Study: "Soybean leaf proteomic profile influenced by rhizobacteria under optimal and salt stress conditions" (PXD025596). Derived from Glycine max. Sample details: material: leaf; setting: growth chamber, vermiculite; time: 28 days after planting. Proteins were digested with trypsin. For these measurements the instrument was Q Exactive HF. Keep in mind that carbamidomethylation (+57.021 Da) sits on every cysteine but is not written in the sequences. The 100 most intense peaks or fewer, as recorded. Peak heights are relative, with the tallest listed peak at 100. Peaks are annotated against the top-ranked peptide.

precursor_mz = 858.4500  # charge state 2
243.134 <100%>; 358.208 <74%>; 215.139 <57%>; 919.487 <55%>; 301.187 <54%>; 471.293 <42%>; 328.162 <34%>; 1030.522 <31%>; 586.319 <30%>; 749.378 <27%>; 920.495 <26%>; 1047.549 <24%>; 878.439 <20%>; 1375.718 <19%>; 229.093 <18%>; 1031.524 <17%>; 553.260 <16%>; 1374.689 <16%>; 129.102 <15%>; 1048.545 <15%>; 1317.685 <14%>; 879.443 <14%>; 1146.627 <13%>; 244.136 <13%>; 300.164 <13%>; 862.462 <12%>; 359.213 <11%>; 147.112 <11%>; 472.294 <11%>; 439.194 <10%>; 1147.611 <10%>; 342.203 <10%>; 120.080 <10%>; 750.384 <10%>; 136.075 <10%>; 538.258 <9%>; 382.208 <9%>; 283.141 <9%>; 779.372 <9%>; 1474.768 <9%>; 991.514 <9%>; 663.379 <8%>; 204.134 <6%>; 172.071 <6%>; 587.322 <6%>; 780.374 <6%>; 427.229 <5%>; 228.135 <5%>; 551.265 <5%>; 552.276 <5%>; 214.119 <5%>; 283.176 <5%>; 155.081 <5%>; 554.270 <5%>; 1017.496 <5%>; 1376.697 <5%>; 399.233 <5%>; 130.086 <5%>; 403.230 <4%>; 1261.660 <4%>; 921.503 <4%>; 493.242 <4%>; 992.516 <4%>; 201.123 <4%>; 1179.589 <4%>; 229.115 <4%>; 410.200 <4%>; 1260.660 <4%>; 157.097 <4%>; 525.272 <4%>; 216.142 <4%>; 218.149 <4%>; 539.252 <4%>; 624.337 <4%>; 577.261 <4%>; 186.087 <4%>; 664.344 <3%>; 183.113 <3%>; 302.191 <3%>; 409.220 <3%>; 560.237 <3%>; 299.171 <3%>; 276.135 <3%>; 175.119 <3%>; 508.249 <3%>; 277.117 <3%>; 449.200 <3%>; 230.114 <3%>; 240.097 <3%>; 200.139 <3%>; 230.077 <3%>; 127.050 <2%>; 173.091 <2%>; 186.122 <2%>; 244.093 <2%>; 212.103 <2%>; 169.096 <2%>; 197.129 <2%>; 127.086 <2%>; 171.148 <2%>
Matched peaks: 147.112 y1, 204.134 y2, 301.187 y3, 358.208 y4, 471.293 y5, 586.319 y6, 749.378 y7, 862.462 y8, 919.487 y9, 1047.549 y10, 1146.627 y11, 1260.660 y12, 1317.685 y13, 1374.689 y14, 243.134 b2, 342.203 b3, 129.102 y1-H2O, 130.086 y1-NH3, 186.122 y2-H2O, 283.176 y3-H2O, 1030.522 y10-NH3, 552.276 b6-H2O, 553.260 b6-NH3, 215.139 a2, 127.086 int GP-CO, 155.081 int GP, 157.097 int VG, 172.071 int GN, 186.087 int QG, 200.139 int VQ-CO, 212.103 int GPG, 214.119 int NV, 228.135 int VQ, 229.093 int GGN, 299.171 int QGL, 328.162 int VGGN, 449.200 int GLYD, 136.075 Y immonium, 216.142 a2 isotope, 244.136 b2 isotope, 302.191 y3 isotope, 359.213 y4 isotope, 472.294 y5 isotope, 587.322 y6 isotope, 750.384 y7 isotope, 920.495 y9 isotope, 921.503 y9 2nd isotope, 1031.524 y10-NH3 isotope, 1048.545 y10 isotope, 1261.660 y12 isotope
Putative peptide: LEVGGNVQGLYDLGPGK
Est. probability: 99%
Modified residues: none
Calculated monoisotopic mass: 1714.8890 Da
Intensity explained: 75%
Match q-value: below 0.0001
Residues the ladder does not order: L1-E2